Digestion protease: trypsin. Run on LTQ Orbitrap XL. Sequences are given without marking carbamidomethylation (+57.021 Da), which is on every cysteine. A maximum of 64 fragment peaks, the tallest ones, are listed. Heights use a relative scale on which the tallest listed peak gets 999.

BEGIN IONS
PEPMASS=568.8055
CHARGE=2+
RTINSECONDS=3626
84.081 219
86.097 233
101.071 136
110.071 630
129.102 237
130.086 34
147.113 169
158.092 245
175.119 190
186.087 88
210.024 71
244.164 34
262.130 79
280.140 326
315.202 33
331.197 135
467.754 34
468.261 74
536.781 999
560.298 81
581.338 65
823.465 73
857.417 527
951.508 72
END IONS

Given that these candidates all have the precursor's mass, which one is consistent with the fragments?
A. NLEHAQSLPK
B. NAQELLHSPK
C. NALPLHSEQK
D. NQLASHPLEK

B
In terms of matched b and y ions, the counts are 2 for A, 7 for B, 3 for C and 1 for D.

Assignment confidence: high, 99%
Fragment matches: {"84.081": "imm(K-NH3)", "86.097": "imm(L/I)", "101.071": "imm(Q)", "110.071": "imm(H)", "129.102": "y1-H2O", "130.086": "y1-NH3", "147.113": "y1", "158.092": "a2", "186.087": "b2", "244.164": "y2", "331.197": "y3", "467.754": "y8-NH3++", "468.261": "y4", "560.298": "precursor-NH3++", "581.338": "y5", "823.465": "y7"}